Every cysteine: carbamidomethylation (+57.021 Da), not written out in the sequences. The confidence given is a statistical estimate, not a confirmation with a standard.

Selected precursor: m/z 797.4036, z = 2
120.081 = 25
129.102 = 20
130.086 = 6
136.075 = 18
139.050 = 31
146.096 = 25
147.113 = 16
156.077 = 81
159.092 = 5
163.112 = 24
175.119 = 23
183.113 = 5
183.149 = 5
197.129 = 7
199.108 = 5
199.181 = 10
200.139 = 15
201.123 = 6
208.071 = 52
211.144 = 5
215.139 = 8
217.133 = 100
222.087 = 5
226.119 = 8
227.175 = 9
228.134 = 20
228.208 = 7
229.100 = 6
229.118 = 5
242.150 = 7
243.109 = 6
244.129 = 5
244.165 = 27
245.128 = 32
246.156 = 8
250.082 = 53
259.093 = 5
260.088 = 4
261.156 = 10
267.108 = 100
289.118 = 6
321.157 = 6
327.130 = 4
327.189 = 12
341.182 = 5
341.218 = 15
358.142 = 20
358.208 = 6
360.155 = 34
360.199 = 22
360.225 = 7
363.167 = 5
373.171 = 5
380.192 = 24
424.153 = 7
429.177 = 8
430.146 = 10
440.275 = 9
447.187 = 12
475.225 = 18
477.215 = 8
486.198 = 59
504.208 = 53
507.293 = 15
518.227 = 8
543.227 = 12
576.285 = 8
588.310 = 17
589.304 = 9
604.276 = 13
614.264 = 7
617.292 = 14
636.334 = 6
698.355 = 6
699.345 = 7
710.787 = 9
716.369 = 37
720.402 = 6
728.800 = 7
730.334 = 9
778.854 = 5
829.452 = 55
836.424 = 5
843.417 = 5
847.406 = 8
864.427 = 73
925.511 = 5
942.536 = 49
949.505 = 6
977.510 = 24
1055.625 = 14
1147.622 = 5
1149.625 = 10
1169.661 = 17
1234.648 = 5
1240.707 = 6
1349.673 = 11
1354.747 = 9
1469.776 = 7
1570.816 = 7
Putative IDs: {"(+26)-AFDSGIIPMEFVNK": "fairly high"}
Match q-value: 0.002
From protein: ATP-citrate synthase (ACLY, P53396)
Protein's organism: Homo sapiens
Residues the ladder does not order: A1-F2, P8-M9
Peak assignments:
217.13 → a2
864.43 → y7
486.20 → b5-H2O
504.21 → b5
360.16 → b3
245.13 → b2
120.08 → imm. F
977.51 → y8
129.10 → y1-H2O
358.14 → int PME
147.11 → y1
507.29 → y4
617.29 → b6
604.28 → int PMEFV
447.19 → b4
1349.67 → y12
261.16 → y2
847.41 → y7-NH3
429.18 → b4-H2O
360.23 → y3
636.33 → y5
130.09 → y1-NH3
1234.65 → y11
244.13 → y2-NH3
373.17 → int DSGI
1147.62 → y10
260.09 → int DSG

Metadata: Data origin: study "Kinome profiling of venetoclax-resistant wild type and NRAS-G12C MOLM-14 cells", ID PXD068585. The sample material stems from Homo sapiens. Enzyme used for proteolysis: trypsin. Tandem mass spectra were obtained on Q Exactive HF by means of HCD fragmentation.